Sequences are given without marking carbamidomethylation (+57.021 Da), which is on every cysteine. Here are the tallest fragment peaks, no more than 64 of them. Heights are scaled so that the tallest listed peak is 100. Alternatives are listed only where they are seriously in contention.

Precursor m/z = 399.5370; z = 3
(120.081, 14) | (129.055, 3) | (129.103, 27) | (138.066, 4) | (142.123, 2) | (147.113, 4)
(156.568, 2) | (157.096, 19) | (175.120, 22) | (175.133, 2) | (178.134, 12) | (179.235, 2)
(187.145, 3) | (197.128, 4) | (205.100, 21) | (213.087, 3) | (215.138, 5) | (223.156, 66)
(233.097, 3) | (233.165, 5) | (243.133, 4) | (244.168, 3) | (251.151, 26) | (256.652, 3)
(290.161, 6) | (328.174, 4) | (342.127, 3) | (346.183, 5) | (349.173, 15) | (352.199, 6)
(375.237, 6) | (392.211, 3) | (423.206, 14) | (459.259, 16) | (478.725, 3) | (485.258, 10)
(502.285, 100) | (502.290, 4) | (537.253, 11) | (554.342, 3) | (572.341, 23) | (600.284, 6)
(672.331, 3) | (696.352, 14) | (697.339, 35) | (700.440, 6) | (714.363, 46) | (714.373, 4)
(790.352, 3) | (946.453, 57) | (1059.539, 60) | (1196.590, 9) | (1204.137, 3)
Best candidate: HITMPDGNRR
Est. probability: 0.99
Modified residues: none
Elemental formula: C48H81N19O15S
Monoisotopic mass: 1195.5880 Da
Mass error: +1.0 ppm
Matched intensity: 73%
Bonds covered: 6 of 9
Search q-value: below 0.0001
Residues the ladder does not order: P5-D6, G7-R9
Peaks accounted for:
(120.081, 14) = unknown | (129.055, 3) = unknown | (129.103, 27) = unknown | (138.066, 4) = unknown | (142.123, 2) = unknown | (147.113, 4) = unknown
(156.568, 2) = unknown | (157.096, 19) = unknown | (175.120, 22) = y1 | (175.133, 2) = unknown | (178.134, 12) = unknown | (179.235, 2) = unknown
(187.145, 3) = internal-IT-CO | (197.128, 4) = internal-IT-H2O | (205.100, 21) = internal-TM-CO | (213.087, 3) = internal-PD | (215.138, 5) = internal-IT | (223.156, 66) = a2
(233.097, 3) = internal-TM | (233.165, 5) = unknown | (243.133, 4) = y4-NH3^2 | (244.168, 3) = unknown | (251.151, 26) = b2 | (256.652, 3) = unknown
(290.161, 6) = unknown | (328.174, 4) = internal-GNR | (342.127, 3) = unknown | (346.183, 5) = internal-ITM | (349.173, 15) = y6-NH3^2 | (352.199, 6) = b3
(375.237, 6) = unknown | (392.211, 3) = unknown | (423.206, 14) = y7^2 | (459.259, 16) = unknown | (478.725, 3) = unknown | (485.258, 10) = y4-NH3
(502.285, 100) = y4 | (502.290, 4) = unknown | (537.253, 11) = unknown | (554.342, 3) = unknown | (572.341, 23) = unknown | (600.284, 6) = y5-NH3
(672.331, 3) = unknown | (696.352, 14) = y6-H2O | (697.339, 35) = y6-NH3 | (700.440, 6) = unknown | (714.363, 46) = y6 | (714.373, 4) = unknown
(790.352, 3) = unknown | (946.453, 57) = y8 | (1059.539, 60) = y9 | (1196.590, 9) = p | (1204.137, 3) = unknown

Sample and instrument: Species listed for the study: Spodoptera frugiperda and Trichoplusia ni. Sample details: strain: High Five; material: cells; extract: tryptic peptides, high pH reversed-phase prefractionated; method: MaxQuant Andromeda peak list, HCD FTMS. The proteins underwent trypsin digestion. Fragments with a clear isotope pattern were recalculated as singly charged ions.